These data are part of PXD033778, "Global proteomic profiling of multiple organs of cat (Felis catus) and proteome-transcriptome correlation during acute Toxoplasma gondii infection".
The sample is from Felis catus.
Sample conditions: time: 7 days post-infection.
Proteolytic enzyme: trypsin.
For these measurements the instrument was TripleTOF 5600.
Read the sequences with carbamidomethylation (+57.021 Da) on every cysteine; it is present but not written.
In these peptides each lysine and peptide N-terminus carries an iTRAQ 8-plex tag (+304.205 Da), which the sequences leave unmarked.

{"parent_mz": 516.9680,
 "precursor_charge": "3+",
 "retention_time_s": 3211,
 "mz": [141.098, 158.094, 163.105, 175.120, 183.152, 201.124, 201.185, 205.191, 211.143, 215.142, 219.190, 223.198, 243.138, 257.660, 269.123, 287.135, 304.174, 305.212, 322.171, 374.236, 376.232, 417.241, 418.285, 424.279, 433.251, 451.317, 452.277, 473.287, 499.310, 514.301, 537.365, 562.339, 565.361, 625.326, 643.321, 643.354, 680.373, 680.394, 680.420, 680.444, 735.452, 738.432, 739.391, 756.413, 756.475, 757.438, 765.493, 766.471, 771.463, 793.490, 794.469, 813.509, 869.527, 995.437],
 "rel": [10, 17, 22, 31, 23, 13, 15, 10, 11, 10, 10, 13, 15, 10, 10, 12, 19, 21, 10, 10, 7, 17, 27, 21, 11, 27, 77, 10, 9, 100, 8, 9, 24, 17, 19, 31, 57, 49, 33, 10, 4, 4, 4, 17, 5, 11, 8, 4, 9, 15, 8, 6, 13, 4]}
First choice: FLDLLEPLER
Confidence in the match: 99%
Mods: only the fixed ones | Elemental formula: C65[13C]7H117N16[15N]O20 | Calculated monoisotopic mass: 1547.8866 Da | Share of listed intensity explained: 46% | Bond coverage: 8 of 9 | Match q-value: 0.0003 | From protein: Spectrin beta chain (SPTB, A0ABI8ABE0) | Residues: 1460-1469 | Taxon: Felis catus | Residues whose order the peaks leave open: L8-E9
Peak assignments: y1-NH3 at 158.094; y1 at 175.120; int. PL at 211.143; y2-NH3 at 287.135; whole tag at 305.212; y5^2 at 322.171; y3 at 417.241; a1 at 424.279; b1 at 452.277; y4 at 514.301; a2 at 537.365; b2 at 565.361; y5-H2O at 625.326; b3 at 680.394; y6-NH3 at 739.391; y6 at 756.413; b4 at 793.490